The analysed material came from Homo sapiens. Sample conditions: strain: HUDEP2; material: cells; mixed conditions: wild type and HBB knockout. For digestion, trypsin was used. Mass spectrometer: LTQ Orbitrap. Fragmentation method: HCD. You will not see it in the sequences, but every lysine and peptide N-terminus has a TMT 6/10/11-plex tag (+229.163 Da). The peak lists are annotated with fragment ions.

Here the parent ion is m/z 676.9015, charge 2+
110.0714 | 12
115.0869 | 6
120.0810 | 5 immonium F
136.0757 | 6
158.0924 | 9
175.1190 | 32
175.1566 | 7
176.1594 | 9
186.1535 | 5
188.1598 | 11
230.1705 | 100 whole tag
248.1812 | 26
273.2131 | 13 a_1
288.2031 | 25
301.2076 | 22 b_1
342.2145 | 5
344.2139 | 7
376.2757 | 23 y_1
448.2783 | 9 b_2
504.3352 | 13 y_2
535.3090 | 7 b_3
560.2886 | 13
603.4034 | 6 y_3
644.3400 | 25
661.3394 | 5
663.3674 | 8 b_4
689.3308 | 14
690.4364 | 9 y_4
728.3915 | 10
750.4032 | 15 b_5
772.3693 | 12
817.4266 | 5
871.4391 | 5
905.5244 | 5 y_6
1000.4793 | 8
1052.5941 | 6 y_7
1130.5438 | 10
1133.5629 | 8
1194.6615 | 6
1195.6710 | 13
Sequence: AFSQSVQK [confident]
Mods: only the fixed ones | Chemical formula: C55[13C]8H103N13[15N]2O17 | Calculated monoisotopic mass: 1351.7865 Da | Intensity explained: 45% | Protein: ATP-binding cassette sub-family C member 5 (ABCC5, O15440) | Position in protein: 376-383 | Taxon: Homo sapiens | Order not shown by the fragments: none